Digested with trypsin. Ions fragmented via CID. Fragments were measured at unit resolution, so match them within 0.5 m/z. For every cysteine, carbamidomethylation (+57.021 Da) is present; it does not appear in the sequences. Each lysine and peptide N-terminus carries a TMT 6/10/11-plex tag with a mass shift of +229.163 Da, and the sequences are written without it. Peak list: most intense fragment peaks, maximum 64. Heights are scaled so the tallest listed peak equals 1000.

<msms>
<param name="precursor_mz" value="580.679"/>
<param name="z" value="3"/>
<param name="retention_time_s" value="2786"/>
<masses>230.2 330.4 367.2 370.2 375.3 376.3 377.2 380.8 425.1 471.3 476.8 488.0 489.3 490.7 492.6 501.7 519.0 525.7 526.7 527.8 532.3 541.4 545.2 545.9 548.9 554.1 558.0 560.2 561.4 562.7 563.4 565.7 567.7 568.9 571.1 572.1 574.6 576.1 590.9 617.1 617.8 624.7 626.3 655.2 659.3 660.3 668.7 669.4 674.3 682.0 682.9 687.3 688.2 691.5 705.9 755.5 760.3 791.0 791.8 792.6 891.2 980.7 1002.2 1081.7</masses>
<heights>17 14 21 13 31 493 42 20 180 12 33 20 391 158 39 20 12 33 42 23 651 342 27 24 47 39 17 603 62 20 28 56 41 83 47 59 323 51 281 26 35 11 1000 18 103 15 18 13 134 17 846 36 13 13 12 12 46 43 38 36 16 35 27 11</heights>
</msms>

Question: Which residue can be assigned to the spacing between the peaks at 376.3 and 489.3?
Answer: gap=113.0; residue=leucine or isoleucine (L/I); residue mass=113.1

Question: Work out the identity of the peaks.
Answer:
376.3: y1
489.3: y2
560.2: y3
659.3: y4
760.3: y5
687.3: y12++
367.2: b1
425.1: b7++
490.7: b8++
541.4: b9++
590.9: b10++
626.3: b11++
682.9: b12++
674.3: b12-H2O++ or b12-NH3++
574.6: precursor-H2O+++
377.2: y1 isotope
660.3: y4 isotope

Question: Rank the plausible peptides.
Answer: HPLTGGGMTVALK, 99%

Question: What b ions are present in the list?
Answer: b1, b7, b8, b9, b10, b11 and b12.

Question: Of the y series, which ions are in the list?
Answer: y1, y2, y3, y4, y5 and y12.